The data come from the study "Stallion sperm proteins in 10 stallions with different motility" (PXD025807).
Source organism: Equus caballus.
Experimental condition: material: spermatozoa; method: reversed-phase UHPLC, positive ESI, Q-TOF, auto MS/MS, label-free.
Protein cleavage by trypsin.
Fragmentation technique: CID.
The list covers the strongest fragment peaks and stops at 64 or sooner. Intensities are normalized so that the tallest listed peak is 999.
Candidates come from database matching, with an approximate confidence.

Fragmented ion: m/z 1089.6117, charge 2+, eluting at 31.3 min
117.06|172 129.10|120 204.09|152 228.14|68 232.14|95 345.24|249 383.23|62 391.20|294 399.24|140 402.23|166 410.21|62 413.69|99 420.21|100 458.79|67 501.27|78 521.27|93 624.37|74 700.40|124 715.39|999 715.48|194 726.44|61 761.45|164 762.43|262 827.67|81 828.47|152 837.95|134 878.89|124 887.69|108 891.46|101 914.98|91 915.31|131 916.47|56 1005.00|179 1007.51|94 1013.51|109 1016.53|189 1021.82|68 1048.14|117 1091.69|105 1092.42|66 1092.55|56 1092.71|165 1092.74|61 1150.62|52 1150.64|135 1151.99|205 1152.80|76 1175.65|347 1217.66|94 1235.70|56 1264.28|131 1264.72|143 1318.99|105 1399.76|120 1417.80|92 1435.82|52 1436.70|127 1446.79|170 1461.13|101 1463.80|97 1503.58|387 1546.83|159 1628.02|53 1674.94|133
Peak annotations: y2 = 232.14, b4 = 391.20, y12-18^2 = 700.40, y6 = 715.39, y7 = 828.47, y14^2 = 837.95, b10 = 1150.62, y10 = 1175.65, y12-18 = 1399.76, y12 = 1417.80, a13 = 1435.82, b13-17 = 1446.79, b13 = 1463.80, y13 = 1546.83, y14 = 1674.94
Sequences that fit:
1. GLYGIKEEIFLSIPC(cam)ILGR, 90%
Modifications: carbamidomethylation on C15
Explained intensity: 34%
Bonds covered: 9 of 18
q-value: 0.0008
Taxon: Equus caballus